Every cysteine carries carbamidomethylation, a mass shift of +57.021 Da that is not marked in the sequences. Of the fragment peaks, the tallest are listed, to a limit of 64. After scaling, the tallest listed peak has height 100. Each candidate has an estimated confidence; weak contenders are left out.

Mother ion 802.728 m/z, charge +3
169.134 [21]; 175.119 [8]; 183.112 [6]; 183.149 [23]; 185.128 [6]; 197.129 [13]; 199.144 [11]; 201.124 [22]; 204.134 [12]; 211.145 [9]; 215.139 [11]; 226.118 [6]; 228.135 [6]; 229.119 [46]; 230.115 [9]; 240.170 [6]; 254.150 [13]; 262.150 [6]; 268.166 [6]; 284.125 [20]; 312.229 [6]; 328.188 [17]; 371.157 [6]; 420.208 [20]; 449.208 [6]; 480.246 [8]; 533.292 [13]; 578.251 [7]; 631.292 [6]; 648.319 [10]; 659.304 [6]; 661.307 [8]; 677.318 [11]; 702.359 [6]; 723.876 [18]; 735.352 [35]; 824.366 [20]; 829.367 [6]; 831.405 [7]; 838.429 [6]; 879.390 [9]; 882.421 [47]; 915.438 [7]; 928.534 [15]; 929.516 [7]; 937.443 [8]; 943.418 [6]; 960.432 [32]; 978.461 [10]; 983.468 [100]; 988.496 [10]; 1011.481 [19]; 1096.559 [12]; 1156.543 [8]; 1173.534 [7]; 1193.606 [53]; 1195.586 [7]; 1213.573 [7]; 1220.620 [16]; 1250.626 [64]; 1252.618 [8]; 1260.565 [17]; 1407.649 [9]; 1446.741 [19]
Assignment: VEVFDSPGEPVGPITFSDISEGK, confident, 99%
Modified residues: none
Elemental formula: C108H164N24O38
Backbone bonds with an ion: 14 of 22
Protein's organism: Danio rerio
Observed mass: 2405.162 Da
Residues the ladder does not order: V1-E2, F4-S6, P7-E9, P10-V11, S20-E21, G22-K23
Explained peaks: PV-28 internal (169.134), PI-28 internal (183.149), PV internal (197.129), a2 (201.124), y2 (204.134), PI internal (211.145), IT internal (215.139), b2 (229.119), PVG internal (254.150), GPI internal (268.166), PGE internal (284.125), b3 (328.188), SPGE internal (371.157), y4 (420.208), PGEPV internal (480.246), y5 (533.292), y6-17 (631.292), y6 (648.319), b6-18 (659.304), b6 (677.318), y14^2 (723.876), y7 (735.352), y8 (882.421), b9 (960.432), y9 (983.468), y10 (1096.559), b11 (1156.543), y11 (1193.606), b12 (1213.573), y12 (1250.626), y14 (1446.741)

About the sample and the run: Sample origin: Danio rerio. Conditions of this sample: material: regenerating mandible tissue. Digestion of the proteins employed trypsin. Spectra were acquired on Q Exactive HF. Peaks come from MaxQuant's processed lists, in which most multiply charged fragments are given as 1+.